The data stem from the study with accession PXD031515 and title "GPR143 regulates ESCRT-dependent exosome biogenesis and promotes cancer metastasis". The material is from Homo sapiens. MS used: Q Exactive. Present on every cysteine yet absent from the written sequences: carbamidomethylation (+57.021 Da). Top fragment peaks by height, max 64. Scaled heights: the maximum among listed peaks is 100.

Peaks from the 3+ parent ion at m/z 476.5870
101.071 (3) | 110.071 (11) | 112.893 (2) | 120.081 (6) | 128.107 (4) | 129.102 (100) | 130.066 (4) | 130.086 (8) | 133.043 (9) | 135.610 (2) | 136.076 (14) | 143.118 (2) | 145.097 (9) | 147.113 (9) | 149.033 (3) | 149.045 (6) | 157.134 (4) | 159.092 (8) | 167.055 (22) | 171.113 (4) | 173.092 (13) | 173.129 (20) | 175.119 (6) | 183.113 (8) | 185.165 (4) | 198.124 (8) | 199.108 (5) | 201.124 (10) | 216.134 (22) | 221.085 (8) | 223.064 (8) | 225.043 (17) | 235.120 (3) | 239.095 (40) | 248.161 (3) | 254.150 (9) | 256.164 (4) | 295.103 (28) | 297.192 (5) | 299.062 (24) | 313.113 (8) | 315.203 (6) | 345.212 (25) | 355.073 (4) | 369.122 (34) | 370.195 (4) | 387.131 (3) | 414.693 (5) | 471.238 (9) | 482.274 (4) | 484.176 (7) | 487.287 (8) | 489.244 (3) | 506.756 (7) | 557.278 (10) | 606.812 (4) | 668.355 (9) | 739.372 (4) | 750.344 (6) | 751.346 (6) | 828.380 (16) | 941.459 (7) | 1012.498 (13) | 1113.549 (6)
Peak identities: H immonium (110.071); y1-H2O (129.102); y1-NH3 (130.086); C(cam) immonium (133.043); y1 (147.113); W immonium (159.092); b2-H2O (198.124); b2-NH3 (199.108); b2 (216.134); y2 (248.161); b3-H2O (297.192); b3 (315.203); y3 (345.212); y6^2 (414.693); y7^2 (471.238); y4 (482.274); int CWH (484.176); b5 (487.287); y8^2 (506.756); y9^2 (557.278); y10^2 (606.812); y5 (668.355); y6 (828.380); y7 (941.459); y8 (1012.498); y9 (1113.549)
Call: SKVTALCWHPTK - near certain, 99%
Error: +0.0 ppm; Explained intensity: 48%; Backbone bonds with an ion: 10 of 11; Source protein: Gem-associated protein 5 (GEMIN5, Q8TEQ6); Observed mass: 1426.739 Da; Order taken from the database: S1-K2